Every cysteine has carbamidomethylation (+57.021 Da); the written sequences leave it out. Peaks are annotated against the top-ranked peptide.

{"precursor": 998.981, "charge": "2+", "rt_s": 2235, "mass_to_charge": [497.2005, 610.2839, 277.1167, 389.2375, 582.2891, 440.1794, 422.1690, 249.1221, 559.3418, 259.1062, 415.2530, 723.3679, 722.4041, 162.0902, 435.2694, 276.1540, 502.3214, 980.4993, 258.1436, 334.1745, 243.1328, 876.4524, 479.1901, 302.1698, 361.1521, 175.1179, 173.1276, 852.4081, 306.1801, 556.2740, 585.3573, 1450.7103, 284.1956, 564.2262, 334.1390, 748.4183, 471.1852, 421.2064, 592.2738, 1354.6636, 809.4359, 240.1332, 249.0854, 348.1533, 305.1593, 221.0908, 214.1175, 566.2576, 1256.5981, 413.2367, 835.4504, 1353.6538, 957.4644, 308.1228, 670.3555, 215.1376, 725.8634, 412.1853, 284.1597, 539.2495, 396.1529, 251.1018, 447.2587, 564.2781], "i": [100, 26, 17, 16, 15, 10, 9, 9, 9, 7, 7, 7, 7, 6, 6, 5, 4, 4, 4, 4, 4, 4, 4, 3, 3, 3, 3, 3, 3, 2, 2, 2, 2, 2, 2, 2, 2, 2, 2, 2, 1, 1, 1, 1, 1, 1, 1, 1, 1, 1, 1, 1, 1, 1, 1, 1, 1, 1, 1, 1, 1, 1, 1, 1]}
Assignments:
m/z 214.12: b2+
m/z 302.17: y3-NH3+
m/z 361.15: b3+
m/z 564.28: y11++
m/z 670.36: y6+
m/z 725.86: y14++
m/z 957.46: y9+
m/z 1256.60: y12+
m/z 1353.65: y13+
m/z 1354.66: y13+ isotope
m/z 1450.71: y14+
Leading candidate: VNM[+15.9949]VSPPEGLTGEGFFATK, good
Chemical formula: C89H137N21O29S
Calculated monoisotopic mass: 1995.9612 Da
Matched intensity: 5%
Cleavages seen: 8 of 18
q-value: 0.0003
Taxon: Flavobacterium johnsoniae
Measured neutral mass: 1995.947 Da

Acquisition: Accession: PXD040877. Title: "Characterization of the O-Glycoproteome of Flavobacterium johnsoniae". The specimen is from Flavobacterium johnsoniae UW101. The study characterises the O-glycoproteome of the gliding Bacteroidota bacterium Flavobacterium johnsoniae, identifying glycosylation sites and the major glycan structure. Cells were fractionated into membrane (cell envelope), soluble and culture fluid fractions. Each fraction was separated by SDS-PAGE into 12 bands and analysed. Conditions of this sample: strain: UW101; material: soluble fraction; extract: SDS-PAGE gel bands, trypsin digest. Protease for the digest: trypsin. Instrument | Orbitrap Fusion Lumos.